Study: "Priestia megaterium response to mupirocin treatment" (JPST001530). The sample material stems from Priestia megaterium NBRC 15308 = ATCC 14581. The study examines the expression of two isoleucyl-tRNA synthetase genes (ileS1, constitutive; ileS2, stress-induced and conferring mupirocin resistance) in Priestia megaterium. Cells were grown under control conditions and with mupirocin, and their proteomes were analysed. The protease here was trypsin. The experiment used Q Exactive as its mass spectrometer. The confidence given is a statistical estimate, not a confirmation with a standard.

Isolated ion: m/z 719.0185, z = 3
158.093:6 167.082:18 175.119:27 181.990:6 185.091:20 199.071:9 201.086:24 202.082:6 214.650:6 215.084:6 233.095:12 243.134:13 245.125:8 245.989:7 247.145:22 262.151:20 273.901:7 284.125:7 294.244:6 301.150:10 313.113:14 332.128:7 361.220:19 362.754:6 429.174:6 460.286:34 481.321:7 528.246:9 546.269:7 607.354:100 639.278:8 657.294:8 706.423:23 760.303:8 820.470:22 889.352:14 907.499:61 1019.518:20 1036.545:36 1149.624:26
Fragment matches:
158.093: y1-NH3
175.119: y1
201.086: internal AE
202.082: internal SN
233.095: a2
243.134: internal IE
245.125: y2-NH3
247.145: internal VF
262.151: y2
301.150: internal SNV
332.128: b3
361.220: y3
460.286: y4
607.354: y5
657.294: b6-H2O
706.423: y6
760.303: b7-H2O
820.470: y7
889.352: b8-H2O
907.499: y8
1019.518: y9-NH3
1036.545: y9
1149.624: y10
Peptide call: EMAETLCEVIESNVFVVSR, 0.99
Monoisotopic mass: 2154.0337 Da | Precursor error: -0.0 ppm | Matched intensity: 78% | Bond coverage: 11 of 18 | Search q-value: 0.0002 | Protein: Global transcriptional regulator CodY (codY, A0A0B6AJ62) | Residues: 26-44 | Measured neutral mass: 2154.034 Da | Order not shown by the fragments: E1-A3, E4-V9